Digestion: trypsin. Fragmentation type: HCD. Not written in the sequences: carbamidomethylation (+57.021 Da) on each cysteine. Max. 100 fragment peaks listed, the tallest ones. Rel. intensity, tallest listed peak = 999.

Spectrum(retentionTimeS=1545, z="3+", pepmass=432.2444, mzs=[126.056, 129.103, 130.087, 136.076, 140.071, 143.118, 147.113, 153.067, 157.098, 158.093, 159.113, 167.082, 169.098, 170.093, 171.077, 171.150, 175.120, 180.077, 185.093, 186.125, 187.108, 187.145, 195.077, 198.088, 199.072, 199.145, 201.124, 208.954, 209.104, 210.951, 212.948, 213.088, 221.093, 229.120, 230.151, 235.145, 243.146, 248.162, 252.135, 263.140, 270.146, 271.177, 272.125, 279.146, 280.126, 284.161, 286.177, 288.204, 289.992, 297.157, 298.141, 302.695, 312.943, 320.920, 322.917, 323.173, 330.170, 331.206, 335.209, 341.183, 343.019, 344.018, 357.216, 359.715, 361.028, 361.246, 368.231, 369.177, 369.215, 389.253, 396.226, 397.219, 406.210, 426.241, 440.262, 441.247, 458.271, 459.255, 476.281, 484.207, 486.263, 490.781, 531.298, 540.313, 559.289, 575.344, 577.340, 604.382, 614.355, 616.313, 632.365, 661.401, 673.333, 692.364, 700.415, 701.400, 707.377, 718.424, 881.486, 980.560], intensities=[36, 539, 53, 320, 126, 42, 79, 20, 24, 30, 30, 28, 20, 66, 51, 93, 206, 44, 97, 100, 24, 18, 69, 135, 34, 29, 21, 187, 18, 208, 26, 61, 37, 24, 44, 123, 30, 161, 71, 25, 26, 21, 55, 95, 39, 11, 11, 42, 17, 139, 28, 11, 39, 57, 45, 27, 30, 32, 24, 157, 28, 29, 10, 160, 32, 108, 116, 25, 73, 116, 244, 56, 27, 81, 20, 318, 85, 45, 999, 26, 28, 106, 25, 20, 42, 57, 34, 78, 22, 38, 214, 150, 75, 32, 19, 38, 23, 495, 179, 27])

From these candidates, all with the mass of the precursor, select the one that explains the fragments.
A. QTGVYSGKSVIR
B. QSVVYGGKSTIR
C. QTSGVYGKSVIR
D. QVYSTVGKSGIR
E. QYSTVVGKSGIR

It is B, QSVVYGGKSTIR.

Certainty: high, 99%
Ion assignments: y1 = 175.120, y2 = 288.204, y3 = 389.253, y4 = 476.281, y5 = 604.382, y5^2 = 302.695, y6 = 661.401, y6^2 = 331.206, y7 = 718.424, y7^2 = 359.715, y8 = 881.486, y8^2 = 441.247, y9 = 980.560, y9^2 = 490.781, y10^2 = 540.313, y1-NH3 = 158.093, y2-NH3 = 271.177, y3-H2O^2 = 186.125, y4-H2O = 458.271, y4-NH3 = 459.255, y7-H2O = 700.415, y7-NH3 = 701.400, b2-H2O = 198.088, b2-NH3 = 199.072, b3-H2O = 297.157, b3-NH3 = 298.141, b4-H2O = 396.226, b5-H2O = 559.289, b6-H2O = 616.313, b7-H2O = 673.333, prec-H2O^3 = 426.241, internal-SV-CO = 159.113, internal-SV-H2O = 169.098, internal-VV-CO = 171.150, internal-SV = 187.108, internal-VV = 199.145, internal-YG = 221.093, internal-VY-CO = 235.145, internal-GGK = 243.146, internal-VY = 263.140, internal-SVV = 286.177, internal-YGGK = 406.210, Imm-Y = 136.076